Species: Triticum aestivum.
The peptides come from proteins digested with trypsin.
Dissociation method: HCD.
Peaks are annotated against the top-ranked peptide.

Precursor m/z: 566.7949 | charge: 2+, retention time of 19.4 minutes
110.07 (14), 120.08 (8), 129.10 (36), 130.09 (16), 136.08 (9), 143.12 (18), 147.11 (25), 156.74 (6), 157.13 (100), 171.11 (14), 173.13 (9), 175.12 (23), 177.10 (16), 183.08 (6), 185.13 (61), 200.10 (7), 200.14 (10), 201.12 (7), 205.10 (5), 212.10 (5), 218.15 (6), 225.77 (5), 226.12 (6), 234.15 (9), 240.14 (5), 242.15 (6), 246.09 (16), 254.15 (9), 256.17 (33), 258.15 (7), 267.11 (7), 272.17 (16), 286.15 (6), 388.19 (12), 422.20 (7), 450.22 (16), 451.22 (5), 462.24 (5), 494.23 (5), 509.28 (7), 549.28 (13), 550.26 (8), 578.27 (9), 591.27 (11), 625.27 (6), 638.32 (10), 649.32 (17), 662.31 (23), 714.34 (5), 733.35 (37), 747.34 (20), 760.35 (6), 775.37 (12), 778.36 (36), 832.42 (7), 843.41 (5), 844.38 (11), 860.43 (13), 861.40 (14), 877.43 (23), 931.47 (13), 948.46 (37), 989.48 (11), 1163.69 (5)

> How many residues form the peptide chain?
Its length is 11 residues.

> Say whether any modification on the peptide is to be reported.
No modifications to list.

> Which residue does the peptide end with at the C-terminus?
That is lysine (K).

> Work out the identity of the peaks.
y1 +K: 147.11
y2 +S: 234.15
y4 +SE: 450.22
y6 +AQ: 649.32
y7 +E: 778.36
y8 +V: 877.43
y9 +A: 948.46
b2 +AI: 185.13
b3 +A: 256.17
y1-H2O: 129.10
y1-NH3: 130.09
y7-H2O: 760.35
a2: 157.13
int AV-CO: 143.12
int AV: 171.11
int AQ: 200.10

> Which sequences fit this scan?
#1 AIAVEAQSESK | 0.99

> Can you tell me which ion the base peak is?
The ion a2 accounts for m/z 157.13: the first 2 residues (AI), charge 1+, minus CO.

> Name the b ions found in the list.
b2 and b3.

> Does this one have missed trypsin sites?
Missed sites: 0.

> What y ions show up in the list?
y1, y2, y4, y6, y7, y8 and y9.